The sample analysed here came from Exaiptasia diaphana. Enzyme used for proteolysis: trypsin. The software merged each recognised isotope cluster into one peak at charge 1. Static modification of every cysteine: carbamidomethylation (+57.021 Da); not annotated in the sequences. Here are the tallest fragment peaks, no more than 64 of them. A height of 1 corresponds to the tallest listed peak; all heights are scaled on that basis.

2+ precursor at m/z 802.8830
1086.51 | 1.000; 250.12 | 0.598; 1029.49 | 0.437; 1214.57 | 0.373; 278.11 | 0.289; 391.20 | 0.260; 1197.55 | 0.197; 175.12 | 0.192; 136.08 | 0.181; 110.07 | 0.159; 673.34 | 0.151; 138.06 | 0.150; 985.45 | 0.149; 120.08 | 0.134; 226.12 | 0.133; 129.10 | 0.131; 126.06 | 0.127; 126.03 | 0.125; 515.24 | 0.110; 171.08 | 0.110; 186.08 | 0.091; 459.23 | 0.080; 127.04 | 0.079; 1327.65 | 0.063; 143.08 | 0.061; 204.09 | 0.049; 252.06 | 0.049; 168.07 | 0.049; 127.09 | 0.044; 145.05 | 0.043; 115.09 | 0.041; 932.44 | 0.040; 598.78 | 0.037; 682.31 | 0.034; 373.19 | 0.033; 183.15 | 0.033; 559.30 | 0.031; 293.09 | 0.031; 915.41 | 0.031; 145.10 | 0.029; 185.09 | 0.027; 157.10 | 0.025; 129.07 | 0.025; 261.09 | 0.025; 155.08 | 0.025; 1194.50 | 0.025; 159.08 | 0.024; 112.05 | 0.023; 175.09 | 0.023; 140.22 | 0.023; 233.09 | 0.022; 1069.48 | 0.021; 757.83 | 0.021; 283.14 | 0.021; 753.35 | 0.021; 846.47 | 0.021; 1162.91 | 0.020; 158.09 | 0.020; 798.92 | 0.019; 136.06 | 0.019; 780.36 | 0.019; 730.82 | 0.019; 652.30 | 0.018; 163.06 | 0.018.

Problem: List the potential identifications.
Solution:
1) NYLQGPQMNNGNVR: high, 99%

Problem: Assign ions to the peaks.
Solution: {"internal GP-CO": 127.09, "immonium Y": 136.08, "internal GP": 155.08, "y(1)-NH3": 158.09, "y(1)": 175.12, "internal PQ": 226.12, "a(2)": 250.12, "b(2)-NH3": 261.09, "b(2)": 278.11, "internal QGP": 283.14, "b(3)-H2O": 373.19, "b(3)": 391.20, "y(5)": 559.30, "b(6)": 673.34, "b(8)-NH3": 915.41, "b(8)": 932.44, "y(9)": 1029.49, "y(10)-NH3": 1069.48, "y(10)": 1086.51, "y(11)-NH3": 1197.55, "y(11)": 1214.57, "y(12)": 1327.65}

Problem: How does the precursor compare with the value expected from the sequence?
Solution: Error -0.7 ppm vs. calculated m/z 802.8835.

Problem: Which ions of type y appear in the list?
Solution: y1, y5, y9, y10, y11 and y12.